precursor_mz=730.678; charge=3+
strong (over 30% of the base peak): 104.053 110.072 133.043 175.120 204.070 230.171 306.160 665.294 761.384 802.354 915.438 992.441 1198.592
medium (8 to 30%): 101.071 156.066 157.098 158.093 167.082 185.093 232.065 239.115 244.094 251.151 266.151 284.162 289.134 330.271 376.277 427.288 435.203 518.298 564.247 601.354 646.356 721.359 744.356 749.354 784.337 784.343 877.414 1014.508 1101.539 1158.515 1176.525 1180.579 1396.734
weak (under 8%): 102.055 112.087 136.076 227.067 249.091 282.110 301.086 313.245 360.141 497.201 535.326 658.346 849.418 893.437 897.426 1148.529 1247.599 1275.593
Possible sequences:
  [+229.1629]-MC[+57.0215]K[+100.0160]QDPSVLHTEEMR [90%]
PTMs: a TMT 6/10/11-plex tag on the N-terminus, carbamidomethylation on C2 and succinylation on K3 | Chemical formula: C87[13C]4H149N24[15N]O31S3 | Calculated mass: 2189.0118 Da | Share of listed intensity explained: 78% | Backbone bonds with an ion: 12 of 14 | Observed mass: 2189.012 Da | Order not fixed by the main ion series: M1-K3
Labelled peaks:
- immonium Q, 101.07
- immonium E, 102.06
- immonium M, 104.05
- immonium H, 110.07
- immonium R-17, 112.09
- immonium C(cam), 133.04
- int PS-28, 157.10
- y1-17, 158.09
- int PS-18, 167.08
- y1, 175.12
- int PS, 185.09
- cleaved tag, 230.17
- int HT, 239.12
- int QD, 244.09
- int LH, 251.15
- int PSV-18, 266.15
- int PSV, 284.16
- y2-17, 289.13
- y2, 306.16
- int TEE, 360.14
- y3, 435.20
- int HTEE, 497.20
- y4, 564.25
- y5, 665.29
- a3, 721.36
- b3, 749.35
- y6-18, 784.34
- y6, 802.35
- a4, 849.42
- b4, 877.41
- y7-18, 897.43
- y7, 915.44
- b5, 992.44
- y8, 1014.51
- y9, 1101.54
- a7, 1148.53
- b7-18, 1158.52
- b7, 1176.53
- y10-18, 1180.58
- y10, 1198.59
- a8, 1247.60
- b8, 1275.59

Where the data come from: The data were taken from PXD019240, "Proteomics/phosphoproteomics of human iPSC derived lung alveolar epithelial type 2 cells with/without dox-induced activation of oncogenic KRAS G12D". Organism(s): Homo sapiens. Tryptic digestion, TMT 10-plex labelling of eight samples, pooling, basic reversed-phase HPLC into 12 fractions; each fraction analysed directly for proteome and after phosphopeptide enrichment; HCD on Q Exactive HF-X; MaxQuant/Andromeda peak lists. Experimental condition: strain: iPSC line with NKX2-1 GFP and SFTPC tdTomato reporters; material: iPSC-derived alveolar epithelial type 2 cells; genotype: doxycycline-inducible KRAS G12D in AAVS1; extract: whole proteome; tmt mix: doxycycline vs vehicle. Proteins were digested with trypsin. Instrument | Q Exactive HF-X. These are deconvoluted peaks, so an ion of higher charge, the precursor included, can appear at its 1+ m/z.